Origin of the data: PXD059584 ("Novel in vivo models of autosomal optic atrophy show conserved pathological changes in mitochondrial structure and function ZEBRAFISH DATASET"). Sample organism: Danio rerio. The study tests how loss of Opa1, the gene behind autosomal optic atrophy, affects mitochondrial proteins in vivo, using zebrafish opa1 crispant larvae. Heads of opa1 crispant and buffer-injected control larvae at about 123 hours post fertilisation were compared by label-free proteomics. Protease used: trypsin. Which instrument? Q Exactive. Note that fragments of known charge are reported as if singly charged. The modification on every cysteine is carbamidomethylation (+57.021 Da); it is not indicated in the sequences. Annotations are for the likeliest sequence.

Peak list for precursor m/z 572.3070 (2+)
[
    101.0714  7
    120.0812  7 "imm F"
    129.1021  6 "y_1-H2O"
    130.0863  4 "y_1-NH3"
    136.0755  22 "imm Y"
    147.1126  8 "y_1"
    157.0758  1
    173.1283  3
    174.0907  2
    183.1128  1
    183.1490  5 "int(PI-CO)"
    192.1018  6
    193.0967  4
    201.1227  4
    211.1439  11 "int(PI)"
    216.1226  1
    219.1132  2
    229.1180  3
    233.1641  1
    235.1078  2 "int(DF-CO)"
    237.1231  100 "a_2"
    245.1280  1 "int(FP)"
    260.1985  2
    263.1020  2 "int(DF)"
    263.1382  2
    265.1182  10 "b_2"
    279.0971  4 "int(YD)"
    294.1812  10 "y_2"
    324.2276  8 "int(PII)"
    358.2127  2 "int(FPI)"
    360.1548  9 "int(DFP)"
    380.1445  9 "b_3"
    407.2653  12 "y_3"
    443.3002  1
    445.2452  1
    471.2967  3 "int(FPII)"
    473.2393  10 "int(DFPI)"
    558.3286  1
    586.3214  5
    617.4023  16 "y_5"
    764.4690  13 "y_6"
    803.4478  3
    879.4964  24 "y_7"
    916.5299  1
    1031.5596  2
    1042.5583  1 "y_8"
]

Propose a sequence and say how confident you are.
TYDFPIIFK
Confidence: 99%
Runners-up: none found

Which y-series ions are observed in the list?
y1, y2, y3, y5, y6, y7 and y8.

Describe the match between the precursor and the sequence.
The error is -1.5 ppm relative to the theoretical m/z of 572.3079.

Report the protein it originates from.
Pyruvate carboxylase (pcxb, F1QYZ6), residues 188 to 196.